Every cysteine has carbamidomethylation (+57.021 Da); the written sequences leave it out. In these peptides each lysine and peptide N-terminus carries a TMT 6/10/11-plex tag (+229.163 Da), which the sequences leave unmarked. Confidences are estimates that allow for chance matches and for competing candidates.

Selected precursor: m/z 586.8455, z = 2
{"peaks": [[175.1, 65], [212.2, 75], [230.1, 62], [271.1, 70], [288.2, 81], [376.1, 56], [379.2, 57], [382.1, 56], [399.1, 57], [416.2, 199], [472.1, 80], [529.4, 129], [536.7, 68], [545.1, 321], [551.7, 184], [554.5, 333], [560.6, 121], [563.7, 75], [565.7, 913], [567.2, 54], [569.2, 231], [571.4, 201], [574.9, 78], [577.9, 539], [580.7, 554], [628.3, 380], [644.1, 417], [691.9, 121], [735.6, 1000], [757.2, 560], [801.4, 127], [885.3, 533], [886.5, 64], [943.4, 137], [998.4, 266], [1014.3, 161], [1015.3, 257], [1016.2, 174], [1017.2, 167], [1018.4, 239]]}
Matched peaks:
757.2 → y6
577.9 → precursor-H2O++
885.3 → b6
644.1 → b4
628.3 → y5
545.1 → b3
998.4 → b7
416.2 → y3 or b2
529.4 → y4
288.2 → y2
271.1 → y2-NH3
175.1 → y1
379.2 → y6++
Top hit: GEEVIQLR (prob. 0.99)
PTMs: only the fixed ones; Mass error: +0.1 ppm; Source protein: Netrin receptor DCC (Dcc, P70211); Taxon: Mus musculus; Stretches of unproven order: G1-E2, I5-Q6

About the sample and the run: Organism of origin: Mus musculus. The protease here was trypsin. The peptide ions were fragmented by CID. Fragment masses are of low resolution, good to about 0.5 m/z.